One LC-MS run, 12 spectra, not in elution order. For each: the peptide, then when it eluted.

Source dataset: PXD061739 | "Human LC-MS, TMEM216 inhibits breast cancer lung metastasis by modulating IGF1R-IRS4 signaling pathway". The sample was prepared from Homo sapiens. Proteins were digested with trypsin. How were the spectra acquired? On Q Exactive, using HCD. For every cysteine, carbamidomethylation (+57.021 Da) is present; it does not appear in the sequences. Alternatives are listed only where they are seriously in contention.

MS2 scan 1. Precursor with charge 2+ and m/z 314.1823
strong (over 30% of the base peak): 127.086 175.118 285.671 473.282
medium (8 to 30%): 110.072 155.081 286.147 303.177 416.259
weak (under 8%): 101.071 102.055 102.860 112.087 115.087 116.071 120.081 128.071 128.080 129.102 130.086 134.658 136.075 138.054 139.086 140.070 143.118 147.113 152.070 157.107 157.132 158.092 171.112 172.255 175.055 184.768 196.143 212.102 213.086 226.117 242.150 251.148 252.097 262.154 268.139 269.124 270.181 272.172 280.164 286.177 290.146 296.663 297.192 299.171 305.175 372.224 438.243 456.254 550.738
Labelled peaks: 175.118: y1, 303.177: y3, 416.259: y4, 473.282: y5, 285.671: y6(2+), 155.081: b2, 212.102: b3, 157.107: y1-H2O, 158.092: y1-NH3, 286.147: y3-NH3, 456.254: y5-NH3, 127.086: a2, 305.175: parent-H2O(2+), 143.118: int. GL-CO, 171.112: int. GL, 242.150: int. LGA, 299.171: int. GLGA, 112.087: Imm-R-NH3
Peptide: GPGLGAR 95%
Retention time: 8.5 min

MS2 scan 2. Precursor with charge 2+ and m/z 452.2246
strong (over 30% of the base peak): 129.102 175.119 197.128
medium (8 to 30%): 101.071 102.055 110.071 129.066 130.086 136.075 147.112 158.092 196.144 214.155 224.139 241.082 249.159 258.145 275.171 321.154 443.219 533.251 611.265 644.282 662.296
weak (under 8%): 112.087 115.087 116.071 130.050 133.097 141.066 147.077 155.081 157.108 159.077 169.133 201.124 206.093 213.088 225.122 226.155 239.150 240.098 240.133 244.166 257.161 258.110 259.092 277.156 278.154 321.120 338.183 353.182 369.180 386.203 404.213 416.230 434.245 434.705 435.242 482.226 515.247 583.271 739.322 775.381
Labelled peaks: 147.112: y1, 275.171: y2, 404.213: y3, 533.251: y4, 662.296: y5, 775.381: y6, 129.102: y1-H2O, 130.086: y1-NH3, 257.161: y2-H2O, 258.145: y2-NH3, 386.203: y3-H2O, 515.247: y4-H2O, 644.282: y5-H2O, 224.139: b2-H2O, 225.122: b2-NH3, 353.182: b3-H2O, 482.226: b4-H2O, 611.265: b5-H2O, 739.322: b6-H2O, 101.071: a1, 214.155: a2, 443.219: parent-H2O(2+), 102.055: Imm-E
Peptide: QLEEEQK 99%
Retention time: 7.7 min

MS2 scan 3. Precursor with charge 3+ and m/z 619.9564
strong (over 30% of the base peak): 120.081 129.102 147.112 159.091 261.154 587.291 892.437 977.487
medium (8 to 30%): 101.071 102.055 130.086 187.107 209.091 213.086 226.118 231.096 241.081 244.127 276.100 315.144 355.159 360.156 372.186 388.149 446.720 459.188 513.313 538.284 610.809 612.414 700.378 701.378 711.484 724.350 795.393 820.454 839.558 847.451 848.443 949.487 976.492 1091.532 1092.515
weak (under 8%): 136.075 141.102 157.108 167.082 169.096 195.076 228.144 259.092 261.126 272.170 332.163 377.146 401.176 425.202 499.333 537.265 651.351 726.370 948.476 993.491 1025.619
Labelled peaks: 147.112: y1, 425.202: y3, 538.284: y4, 724.350: y6, 795.393: y7, 892.437: y8, 446.720: y8(2+), 993.491: y9, 259.092: b2, 129.102: y1-H2O, 130.086: y1-NH3, 244.127: y2-H2O, 241.081: b2-H2O, 388.149: b3-H2O, 459.188: b4-H2O, 102.055: a1, 231.096: a2, 226.118: int. PAG, 332.163: int. AIM[Oxidation], 355.159: int. PAGE, 377.146: int. M[Oxidation]QT, 101.071: Imm-Q, 120.081: Imm-F, 136.075: Imm-Y
Peptide: EEFAIM[Oxidation]QTPAGELYDK 99%
Apparently also in the isolation window: RAPFDLFENK, charge 2, m/z 618.82; its peaks: 228.144: b2, 261.154: y2, 537.265: y4, 587.291: b5, 700.378: b6, 976.492: b8
Retention time: 37.8 min

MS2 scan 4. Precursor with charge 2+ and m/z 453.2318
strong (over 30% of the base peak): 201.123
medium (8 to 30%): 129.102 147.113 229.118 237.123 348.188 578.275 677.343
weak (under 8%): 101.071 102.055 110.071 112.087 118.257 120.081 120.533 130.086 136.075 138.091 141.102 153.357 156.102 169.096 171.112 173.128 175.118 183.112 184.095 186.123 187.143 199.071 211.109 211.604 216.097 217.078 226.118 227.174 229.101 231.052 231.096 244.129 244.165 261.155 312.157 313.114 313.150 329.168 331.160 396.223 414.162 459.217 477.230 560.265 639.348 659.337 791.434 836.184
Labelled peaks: 147.113: y1, 261.155: y2, 348.188: y3, 477.230: y4, 578.275: y5, 677.343: y6, 229.118: b2, 129.102: y1-H2O, 130.086: y1-NH3, 244.129: y2-NH3, 331.160: y3-NH3, 459.217: y4-H2O, 560.265: y5-H2O, 659.337: y6-H2O, 211.109: b2-H2O, 201.123: a2, 231.096: int. TE, 102.055: Imm-E
Peptide: DIVTESNK 99%
Retention time: 11.6 min

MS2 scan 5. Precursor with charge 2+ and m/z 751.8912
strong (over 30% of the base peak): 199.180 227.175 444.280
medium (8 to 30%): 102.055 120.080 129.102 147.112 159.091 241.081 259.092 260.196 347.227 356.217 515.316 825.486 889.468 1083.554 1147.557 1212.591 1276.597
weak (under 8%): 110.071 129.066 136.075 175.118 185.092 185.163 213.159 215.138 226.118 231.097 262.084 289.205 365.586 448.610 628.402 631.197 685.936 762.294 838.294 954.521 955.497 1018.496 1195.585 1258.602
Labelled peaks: 147.112: y1, 260.196: y2, 347.227: y3, 444.280: y4, 515.316: y5, 628.402: y6, 889.468: y8, 1147.557: y10, 1276.597: y11, 227.175: b2, 356.217: b3, 129.102: y1-H2O, 954.521: y9-CH4SO, 1258.602: y11-H2O, 199.180: a2, 185.092: int. PS, 231.097: int. EE-CO, 241.081: int. EE-H2O, 259.092: int. EE, 262.084: int. NM[Oxidation], 102.055: Imm-E
Peptide: LIEEENM[Oxidation]LAPSLK 99%
Retention time: 31.3 min

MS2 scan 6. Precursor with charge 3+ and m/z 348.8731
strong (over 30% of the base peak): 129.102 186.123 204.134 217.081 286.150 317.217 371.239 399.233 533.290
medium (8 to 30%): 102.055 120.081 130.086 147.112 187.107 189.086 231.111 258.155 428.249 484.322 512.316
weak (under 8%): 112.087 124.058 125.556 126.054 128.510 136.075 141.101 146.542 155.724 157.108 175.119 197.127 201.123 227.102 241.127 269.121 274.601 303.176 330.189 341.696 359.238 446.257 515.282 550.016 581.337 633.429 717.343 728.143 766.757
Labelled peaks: 147.112: y1, 204.134: y2, 317.217: y3, 446.257: y4, 533.290: y5, 286.150: b2, 399.233: b3, 512.316: b4, 129.102: y1-H2O, 130.086: y1-NH3, 186.123: y2-H2O, 187.107: y2-NH3, 428.249: y4-H2O, 515.282: y5-H2O, 269.121: b2-NH3, 581.337: b5-H2O, 258.155: a2, 371.239: a3, 484.322: a4, 189.086: int. SE-CO, 201.123: int. LS, 217.081: int. SE, 102.055: Imm-E, 112.087: Imm-R-NH3
Peptide: REILSELGK 99%
Retention time: 25.8 min

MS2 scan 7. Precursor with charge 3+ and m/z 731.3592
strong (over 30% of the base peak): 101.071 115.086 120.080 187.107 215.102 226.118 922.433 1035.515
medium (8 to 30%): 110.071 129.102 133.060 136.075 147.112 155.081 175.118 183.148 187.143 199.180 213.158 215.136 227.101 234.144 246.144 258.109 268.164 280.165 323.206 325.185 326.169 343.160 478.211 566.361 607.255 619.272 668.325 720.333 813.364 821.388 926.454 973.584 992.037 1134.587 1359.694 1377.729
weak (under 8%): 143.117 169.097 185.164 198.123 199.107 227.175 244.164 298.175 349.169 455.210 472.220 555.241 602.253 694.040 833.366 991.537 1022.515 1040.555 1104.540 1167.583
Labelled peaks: 147.112: y1, 234.144: y2, 349.169: y3, 478.211: y4, 607.255: y5, 720.333: y6, 821.388: y7, 922.433: y8, 1035.515: y9, 1134.587: y10, 1359.694: y12, 215.102: b2, 343.160: b3, 833.366: b7, 129.102: y1-H2O, 555.241: b5-H2O, 668.325: b6-H2O, 187.107: a2, 325.185: int. PQV, 472.220: int. M[Oxidation]PQV, 101.071: Imm-Q
Peptide: DVQETLM[Oxidation]PQVLTTLEEDSK 99%
Retention time: 48.2 min

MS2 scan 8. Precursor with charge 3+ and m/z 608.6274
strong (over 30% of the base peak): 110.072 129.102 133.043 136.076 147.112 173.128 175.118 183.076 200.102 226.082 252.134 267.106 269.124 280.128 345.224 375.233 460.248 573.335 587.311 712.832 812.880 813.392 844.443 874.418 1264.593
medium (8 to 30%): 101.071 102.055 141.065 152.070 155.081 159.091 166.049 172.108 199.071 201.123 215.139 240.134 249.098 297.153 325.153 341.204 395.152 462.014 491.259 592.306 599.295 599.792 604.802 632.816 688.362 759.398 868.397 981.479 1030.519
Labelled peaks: 175.118: y1, 375.233: y3, 587.311: y5, 844.443: y8, 491.259: y9(2+), 632.816: y12(2+), 712.832: y13(2+), 812.880: y15(2+), 200.102: b2, 868.397: y16-NH3(2+), 183.076: b2-NH3, 269.124: b3-H2O, 172.108: a2, 101.071: Imm-Q, 102.055: Imm-E, 110.072: Imm-H, 133.043: Imm-C(cam)
Peptide: AQSLCGPEHSAVPDSLR 99%
Retention time: 26.1 min

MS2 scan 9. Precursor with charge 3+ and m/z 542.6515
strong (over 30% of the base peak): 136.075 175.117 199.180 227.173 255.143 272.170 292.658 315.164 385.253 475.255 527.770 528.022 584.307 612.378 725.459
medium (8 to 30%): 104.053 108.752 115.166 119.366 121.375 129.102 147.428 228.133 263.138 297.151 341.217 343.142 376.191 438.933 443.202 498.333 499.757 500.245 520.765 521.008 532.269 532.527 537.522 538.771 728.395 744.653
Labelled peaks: 175.117: y1, 272.170: y2, 385.253: y3, 498.333: y4, 612.378: y5, 725.459: y6, 315.164: b3, 255.143: y2-NH3, 297.151: b3-H2O, 341.217: int. ILN, 104.053: Imm-M
Peptide: NSLIQMTILNLLPR 99%
Retention time: 50.9 min

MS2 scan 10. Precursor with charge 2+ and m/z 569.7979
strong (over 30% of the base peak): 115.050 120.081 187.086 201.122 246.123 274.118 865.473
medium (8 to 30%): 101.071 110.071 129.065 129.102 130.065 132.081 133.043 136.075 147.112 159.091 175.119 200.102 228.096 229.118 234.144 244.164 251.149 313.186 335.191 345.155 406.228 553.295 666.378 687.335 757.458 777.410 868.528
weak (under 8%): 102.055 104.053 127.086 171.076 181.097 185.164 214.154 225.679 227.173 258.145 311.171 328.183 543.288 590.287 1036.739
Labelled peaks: 147.112: y1, 234.144: y2, 335.191: y3, 406.228: y4, 553.295: y5, 666.378: y6, 865.473: y8, 274.118: b2, 345.155: b3, 129.102: y1-H2O, 777.410: y7-NH3, 246.123: a2, 200.102: int. AQ, 313.186: int. AQI, 101.071: Imm-Q, 120.081: Imm-F, 159.091: Imm-W
Peptide: SWAQIFATSK 99%
Retention time: 43.3 min

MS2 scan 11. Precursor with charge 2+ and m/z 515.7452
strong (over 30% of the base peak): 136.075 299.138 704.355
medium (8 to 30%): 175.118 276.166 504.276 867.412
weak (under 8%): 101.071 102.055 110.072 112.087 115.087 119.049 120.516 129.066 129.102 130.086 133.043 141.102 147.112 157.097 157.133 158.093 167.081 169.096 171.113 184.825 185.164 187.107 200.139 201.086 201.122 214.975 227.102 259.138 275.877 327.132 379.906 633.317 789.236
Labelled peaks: 175.118: y1, 276.166: y2, 504.276: y4, 633.317: y5, 704.355: y6, 867.412: y7, 327.132: b2, 158.093: y1-NH3, 259.138: y2-NH3, 299.138: a2, 201.086: int. AE, 102.055: Imm-E, 112.087: Imm-R-NH3, 136.075: Imm-Y
Peptide: YYAEVETR 99%
Retention time: 18.3 min

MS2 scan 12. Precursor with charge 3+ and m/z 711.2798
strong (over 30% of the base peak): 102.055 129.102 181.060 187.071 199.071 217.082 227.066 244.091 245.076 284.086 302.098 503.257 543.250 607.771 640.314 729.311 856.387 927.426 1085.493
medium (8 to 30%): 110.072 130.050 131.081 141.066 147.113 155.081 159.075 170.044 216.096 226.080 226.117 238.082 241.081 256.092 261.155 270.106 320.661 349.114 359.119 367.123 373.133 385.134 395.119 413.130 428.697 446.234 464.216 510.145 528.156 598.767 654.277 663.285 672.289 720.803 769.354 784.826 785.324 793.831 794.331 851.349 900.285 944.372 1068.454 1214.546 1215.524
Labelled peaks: 147.113: y1, 261.155: y2, 131.081: y2(2+), 446.234: y4, 503.257: y5, 640.314: y6, 320.661: y6(2+), 769.354: y7, 856.387: y8, 428.697: y8(2+), 927.426: y9, 464.216: y9(2+), 1085.493: y11, 543.250: y11(2+), 1214.546: y12, 607.771: y12(2+), 672.289: y13(2+), 729.311: y14(2+), 793.831: y15(2+), 851.349: y16(2+), 944.372: y18(2+), 245.076: b2, 302.098: b3, 129.102: y1-H2O, 598.767: y12-H2O(2+), 663.285: y13-H2O(2+), 720.803: y14-NH3(2+), 784.826: y15-H2O(2+), 785.324: y15-NH3(2+), 227.066: b2-H2O, 284.086: b3-H2O, 413.130: b4-H2O, 528.156: b5-H2O, 900.285: b8-H2O, 102.055: a1, 217.082: a2, 141.066: int. GT-H2O, 159.075: int. GT, 187.071: int. GE, 216.096: int. EN-CO, 226.080: int. EN-H2O, 244.091: int. EN, 359.119: int. DEN, 373.133: int. ENE, 110.072: Imm-H, 794.331: y15(2+) M+1
Peptide: EDGEDENEEGTASEHGGQNK 99%
Retention time: 7.7 min